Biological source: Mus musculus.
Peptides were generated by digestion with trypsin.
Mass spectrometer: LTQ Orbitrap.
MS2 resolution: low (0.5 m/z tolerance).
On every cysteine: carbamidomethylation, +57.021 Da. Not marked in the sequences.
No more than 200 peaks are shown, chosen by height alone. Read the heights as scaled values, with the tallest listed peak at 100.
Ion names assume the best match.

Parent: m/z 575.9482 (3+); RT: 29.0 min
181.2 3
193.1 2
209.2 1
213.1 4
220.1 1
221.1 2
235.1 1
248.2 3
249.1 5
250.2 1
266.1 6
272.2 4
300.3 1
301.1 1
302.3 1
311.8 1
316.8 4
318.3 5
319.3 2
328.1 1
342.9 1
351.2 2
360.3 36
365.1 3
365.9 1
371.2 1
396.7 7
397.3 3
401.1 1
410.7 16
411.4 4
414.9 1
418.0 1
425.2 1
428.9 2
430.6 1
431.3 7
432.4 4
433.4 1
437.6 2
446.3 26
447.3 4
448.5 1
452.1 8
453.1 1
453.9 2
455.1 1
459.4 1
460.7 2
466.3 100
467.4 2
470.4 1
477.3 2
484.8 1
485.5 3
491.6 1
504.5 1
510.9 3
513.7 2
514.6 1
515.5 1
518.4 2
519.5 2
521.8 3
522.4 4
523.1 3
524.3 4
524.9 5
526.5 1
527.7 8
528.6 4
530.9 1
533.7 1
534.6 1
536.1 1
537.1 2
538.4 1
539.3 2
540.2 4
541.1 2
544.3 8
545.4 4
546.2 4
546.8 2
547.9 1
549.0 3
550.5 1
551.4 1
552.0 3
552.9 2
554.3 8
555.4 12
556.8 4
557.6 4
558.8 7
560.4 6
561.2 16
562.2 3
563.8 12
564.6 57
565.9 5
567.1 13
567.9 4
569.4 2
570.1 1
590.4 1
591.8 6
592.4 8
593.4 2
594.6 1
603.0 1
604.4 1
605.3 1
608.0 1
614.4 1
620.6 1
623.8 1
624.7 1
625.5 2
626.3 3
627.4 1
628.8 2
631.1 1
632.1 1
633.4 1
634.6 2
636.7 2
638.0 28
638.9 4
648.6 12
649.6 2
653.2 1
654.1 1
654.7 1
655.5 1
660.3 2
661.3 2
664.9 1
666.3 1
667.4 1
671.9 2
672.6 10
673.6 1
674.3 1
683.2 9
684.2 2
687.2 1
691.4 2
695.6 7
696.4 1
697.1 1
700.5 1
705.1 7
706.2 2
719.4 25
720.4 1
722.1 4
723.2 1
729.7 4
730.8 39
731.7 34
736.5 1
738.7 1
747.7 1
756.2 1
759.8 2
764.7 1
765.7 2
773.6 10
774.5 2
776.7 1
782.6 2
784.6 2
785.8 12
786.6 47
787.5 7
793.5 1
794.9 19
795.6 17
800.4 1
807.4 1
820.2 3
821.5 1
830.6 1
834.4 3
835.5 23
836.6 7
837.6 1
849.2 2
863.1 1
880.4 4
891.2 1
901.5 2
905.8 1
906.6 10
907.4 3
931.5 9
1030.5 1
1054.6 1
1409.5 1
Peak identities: 248.2 -> y_2, 410.7 -> y_7²⁺, 431.3 -> b_4, 446.3 -> y_8²⁺, 561.2 -> y_5-H2O, 562.2 -> y_5-H2O+i, 648.6 -> y_11²⁺, 730.8 -> b_13-H2O²⁺, 835.5 -> b_7, 836.6 -> b_7+i, 906.6 -> b_8
Candidate: LDDSQM[+15.9949]EALQFALTK
Confidence: 0.85
Modified residues: oxidation on M6; Calculated monoisotopic mass: 1724.8291 Da; Mass error: -3.7 ppm; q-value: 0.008; Protein match: NFX1-type zinc finger-containing protein 1 (Znfx1, Q8R151); Position in protein: 591-605; Neutral mass: 1724.823 Da; Order not fixed by the main ion series: L1-S4, Q5-E7, L9-L13, T14-K15